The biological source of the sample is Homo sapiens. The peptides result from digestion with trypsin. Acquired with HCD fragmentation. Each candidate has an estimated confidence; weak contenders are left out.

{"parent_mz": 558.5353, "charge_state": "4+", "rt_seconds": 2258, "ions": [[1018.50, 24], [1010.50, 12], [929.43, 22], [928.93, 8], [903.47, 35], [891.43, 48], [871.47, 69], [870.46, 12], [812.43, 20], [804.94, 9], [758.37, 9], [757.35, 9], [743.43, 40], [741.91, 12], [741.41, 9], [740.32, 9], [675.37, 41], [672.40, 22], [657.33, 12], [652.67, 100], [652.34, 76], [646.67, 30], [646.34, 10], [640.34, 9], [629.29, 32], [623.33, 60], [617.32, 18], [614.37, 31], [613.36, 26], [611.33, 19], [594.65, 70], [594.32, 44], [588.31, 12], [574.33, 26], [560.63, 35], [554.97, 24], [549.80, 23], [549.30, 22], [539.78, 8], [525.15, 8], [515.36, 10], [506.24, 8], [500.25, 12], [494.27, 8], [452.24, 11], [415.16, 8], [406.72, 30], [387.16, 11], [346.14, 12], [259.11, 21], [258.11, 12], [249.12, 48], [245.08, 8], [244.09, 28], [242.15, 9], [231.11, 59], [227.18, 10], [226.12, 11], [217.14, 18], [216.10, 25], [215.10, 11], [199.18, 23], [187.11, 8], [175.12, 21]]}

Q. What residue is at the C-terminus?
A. R, arginine.

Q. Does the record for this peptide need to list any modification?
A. The answer is no.

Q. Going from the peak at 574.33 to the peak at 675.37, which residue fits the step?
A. The step is 101.04; threonine (T) has residue mass 101.05 and matches it.

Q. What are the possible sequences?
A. EFSSTAQGNREVIHTGTLQR [0.99]

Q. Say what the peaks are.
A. 652.67 [y18³⁺ isotope]; 652.34 [y18³⁺]; 594.65 [y16³⁺ isotope]; 623.33 [y17³⁺]; 249.12 [a2]; 594.32 [y16³⁺]; 675.37 [y6]; 560.63 [y15³⁺]; 406.72 [y7²⁺]; 574.33 [y5]; 175.12 [y1]; 259.11 [b2-H2O]; 812.43 [y7]; 346.14 [b3-H2O]; 804.94 [y14²⁺]; 494.27 [y13³⁺]

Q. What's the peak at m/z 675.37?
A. The signal at m/z 675.37 is annotated y6: the last 6 residues (TGTLQR), charge 1+.

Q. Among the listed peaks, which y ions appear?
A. y1, y5, y6, y7, y13, y14, y15, y16, y17 and y18.

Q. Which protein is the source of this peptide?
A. Zinc finger protein 813 (ZNF813, Q6ZN06), residues 57 to 76.